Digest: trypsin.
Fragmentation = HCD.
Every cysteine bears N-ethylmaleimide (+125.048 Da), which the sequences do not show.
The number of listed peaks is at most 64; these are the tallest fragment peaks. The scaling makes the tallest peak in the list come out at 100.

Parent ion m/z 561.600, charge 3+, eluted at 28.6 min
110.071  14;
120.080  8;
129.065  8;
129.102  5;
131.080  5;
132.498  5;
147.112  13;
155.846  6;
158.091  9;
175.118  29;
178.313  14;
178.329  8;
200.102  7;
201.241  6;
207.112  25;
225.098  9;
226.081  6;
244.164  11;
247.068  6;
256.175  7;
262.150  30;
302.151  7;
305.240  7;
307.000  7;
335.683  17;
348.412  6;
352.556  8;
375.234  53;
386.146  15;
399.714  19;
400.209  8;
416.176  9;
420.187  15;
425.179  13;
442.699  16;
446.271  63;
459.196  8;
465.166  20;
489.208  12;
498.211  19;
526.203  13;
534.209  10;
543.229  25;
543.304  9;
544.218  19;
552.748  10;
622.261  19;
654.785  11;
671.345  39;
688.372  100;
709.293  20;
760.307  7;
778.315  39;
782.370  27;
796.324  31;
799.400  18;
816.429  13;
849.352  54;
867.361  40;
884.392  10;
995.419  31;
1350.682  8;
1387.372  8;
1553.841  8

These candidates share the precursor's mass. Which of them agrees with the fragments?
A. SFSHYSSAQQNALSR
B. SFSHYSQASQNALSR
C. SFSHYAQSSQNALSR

Final answer: A, SFSHYSSAQQNALSR. The counts of b and y ions that match are 14 for A, 11 for B and 10 for C.

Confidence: 0.99
Annotated peaks:
* 110.071 = imm(H)
* 120.080 = imm(F)
* 158.091 = y1-NH3
* 175.118 = y1
* 200.102 = int. AQ
* 207.112 = a2
* 225.098 = int. SH
* 262.150 = y2
* 335.683 = y6-H2O++
* 375.234 = y3
* 399.714 = y7-H2O++
* 400.209 = y7-NH3++
* 425.179 = b8-H2O++
* 446.271 = y4
* 459.196 = b4
* 489.208 = b9-H2O++
* 498.211 = b9++
* 622.261 = b5
* 654.785 = b12++
* 671.345 = y6-NH3
* 688.372 = y6
* 709.293 = b6
* 778.315 = b7-H2O
* 796.324 = b7
* 799.400 = y7-NH3
* 816.429 = y7
* 849.352 = b8-H2O
* 867.361 = b8
* 995.419 = b9